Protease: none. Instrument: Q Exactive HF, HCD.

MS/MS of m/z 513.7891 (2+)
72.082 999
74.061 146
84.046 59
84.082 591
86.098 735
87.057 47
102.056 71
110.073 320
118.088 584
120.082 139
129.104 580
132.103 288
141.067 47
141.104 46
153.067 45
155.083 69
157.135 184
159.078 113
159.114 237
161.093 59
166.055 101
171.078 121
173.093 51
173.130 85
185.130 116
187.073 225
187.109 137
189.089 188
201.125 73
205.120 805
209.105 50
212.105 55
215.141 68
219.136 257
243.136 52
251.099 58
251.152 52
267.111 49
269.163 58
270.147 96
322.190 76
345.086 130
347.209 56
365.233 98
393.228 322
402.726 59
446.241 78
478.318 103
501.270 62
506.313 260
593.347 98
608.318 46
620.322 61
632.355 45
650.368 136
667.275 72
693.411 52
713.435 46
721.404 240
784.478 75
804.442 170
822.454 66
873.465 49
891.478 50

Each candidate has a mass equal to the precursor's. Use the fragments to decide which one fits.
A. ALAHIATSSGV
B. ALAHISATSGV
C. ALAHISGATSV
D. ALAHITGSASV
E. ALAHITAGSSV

ALAHISGATSV, labeled C. Matches (b and y ions) = 4 for A, 5 for B, 9 for C, 6 for D and 6 for E.

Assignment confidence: 99%
Matched peaks: 72.082 (imm. V), 205.120 (y2), 86.098 (imm. L/I), 118.088 (y1), 393.228 (b4), 110.073 (imm. H), 506.313 (b5), 721.404 (b8), 189.089 (int(TS)), 157.135 (a2), 804.442 (b9-H2O), 74.061 (imm. T), 187.109 (y2-H2O), 650.368 (b7), 171.078 (int(TS-H2O)), 185.130 (b2), 478.318 (a5), 365.233 (a4), 593.347 (b6), 173.130 (int(IS-CO)), 446.241 (b10-H2O^2+), 322.190 (int(LAH)), 201.125 (int(IS)), 155.083 (int(AT-H2O)), 822.454 (b9), 161.093 (int(TS-CO)), 402.726 (b9-H2O^2+), 251.152 (int(HI)), 693.411 (a8), 173.093 (int(AT)), 209.105 (int(AH)), 891.478 (b10-H2O), 632.355 (b7-H2O)